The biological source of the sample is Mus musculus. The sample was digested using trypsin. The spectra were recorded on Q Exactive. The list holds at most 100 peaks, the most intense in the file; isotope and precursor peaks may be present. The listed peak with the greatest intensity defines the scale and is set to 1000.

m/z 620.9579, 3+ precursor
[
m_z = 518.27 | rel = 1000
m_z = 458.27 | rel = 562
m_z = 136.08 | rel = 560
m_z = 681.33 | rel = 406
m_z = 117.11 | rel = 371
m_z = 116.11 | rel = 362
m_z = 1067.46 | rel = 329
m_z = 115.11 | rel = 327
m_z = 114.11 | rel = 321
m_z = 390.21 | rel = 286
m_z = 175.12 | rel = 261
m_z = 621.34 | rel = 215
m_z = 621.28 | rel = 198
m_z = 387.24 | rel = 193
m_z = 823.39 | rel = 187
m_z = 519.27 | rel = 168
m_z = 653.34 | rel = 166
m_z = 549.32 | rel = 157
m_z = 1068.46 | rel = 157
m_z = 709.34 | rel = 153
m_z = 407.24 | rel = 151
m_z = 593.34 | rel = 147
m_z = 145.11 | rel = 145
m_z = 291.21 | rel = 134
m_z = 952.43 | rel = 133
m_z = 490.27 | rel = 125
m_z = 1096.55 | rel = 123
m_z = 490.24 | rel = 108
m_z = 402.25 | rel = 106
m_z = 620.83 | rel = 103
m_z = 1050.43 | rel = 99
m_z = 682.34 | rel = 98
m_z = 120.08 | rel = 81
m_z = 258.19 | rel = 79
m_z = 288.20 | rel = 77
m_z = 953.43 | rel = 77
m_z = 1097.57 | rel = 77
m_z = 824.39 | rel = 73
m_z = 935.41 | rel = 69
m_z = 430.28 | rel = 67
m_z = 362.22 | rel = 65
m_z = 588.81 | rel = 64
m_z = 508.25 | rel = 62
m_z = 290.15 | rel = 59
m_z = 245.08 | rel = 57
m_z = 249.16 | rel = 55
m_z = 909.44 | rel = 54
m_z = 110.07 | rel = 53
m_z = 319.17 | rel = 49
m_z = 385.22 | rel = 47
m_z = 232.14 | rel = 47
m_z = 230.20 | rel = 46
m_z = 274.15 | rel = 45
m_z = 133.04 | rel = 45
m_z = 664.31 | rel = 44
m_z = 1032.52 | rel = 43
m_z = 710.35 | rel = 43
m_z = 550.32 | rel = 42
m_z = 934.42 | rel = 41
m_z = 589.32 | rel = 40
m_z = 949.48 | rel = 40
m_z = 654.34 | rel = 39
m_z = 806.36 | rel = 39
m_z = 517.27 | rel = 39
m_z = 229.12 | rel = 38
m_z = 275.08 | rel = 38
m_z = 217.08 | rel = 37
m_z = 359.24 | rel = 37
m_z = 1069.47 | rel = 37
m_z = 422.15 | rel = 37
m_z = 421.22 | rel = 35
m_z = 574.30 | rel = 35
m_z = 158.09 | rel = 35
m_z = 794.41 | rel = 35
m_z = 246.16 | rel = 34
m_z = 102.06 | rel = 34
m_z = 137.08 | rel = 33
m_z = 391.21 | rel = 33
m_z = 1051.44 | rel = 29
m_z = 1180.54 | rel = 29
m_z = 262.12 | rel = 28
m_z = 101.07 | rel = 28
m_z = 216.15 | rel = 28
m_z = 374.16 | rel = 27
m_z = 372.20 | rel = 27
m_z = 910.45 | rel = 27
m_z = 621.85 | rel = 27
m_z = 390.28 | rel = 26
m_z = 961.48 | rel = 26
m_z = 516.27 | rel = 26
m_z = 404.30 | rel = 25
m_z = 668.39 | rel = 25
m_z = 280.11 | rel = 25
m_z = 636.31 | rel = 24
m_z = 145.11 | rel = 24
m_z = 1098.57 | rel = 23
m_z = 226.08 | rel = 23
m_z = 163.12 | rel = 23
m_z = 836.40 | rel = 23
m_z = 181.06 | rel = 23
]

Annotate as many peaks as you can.
175.12: y1 +R | 288.20: y2 +L | 402.25: y3 +N | 549.32: y4 +F | 709.34: y5 +C[+57.0215] | 823.39: y6 +N | 952.43: y7 +E | 1067.46: y8 +D | 1180.54: y9 +I | 232.14: b1 +[+144.1021]-S | 319.17: b2 +S | 390.21: b3 +A | 518.27: b4 +Q | 681.33: b5 +Y | 794.41: b6 +I | 909.44: b7 +D | 158.09: y1-NH3 | 385.22: y3-NH3 | 806.36: y6-NH3 | 934.42: y7-H2O | 935.41: y7-NH3 | 1050.43: y8-NH3 | 372.20: b3-H2O | 664.31: b5-NH3 | 362.22: a3 | 490.27: a4 | 653.34: a5 | 217.08: internal DE-CO | 229.12: internal ID | 245.08: internal DE | 262.12: internal FN | 275.08: internal NC[+57.0215] | 422.15: internal NC[+57.0215]F | 101.07: imm Q | 102.06: imm E | 120.08: imm F | 133.04: imm C(cam) | 136.08: imm Y | 145.11: cleaved tag | 114.11: reporter ion | 115.11: reporter ion | 116.11: reporter ion | 117.11: reporter ion | 137.08: imm Y 13C | 391.21: b3 13C | 519.27: b4 13C | 550.32: y4 13C | 654.34: a5 13C | 682.34: b5 13C | 710.35: y5 13C | 824.39: y6 13C | 910.45: b7 13C | 953.43: y7 13C | 1051.44: y8-NH3 13C | 1068.46: y8 13C | 1069.47: y8 13C2

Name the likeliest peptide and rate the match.
[+144.1021]-SSAQYIDENC[+57.0215]FNLR
Certainty: 0.99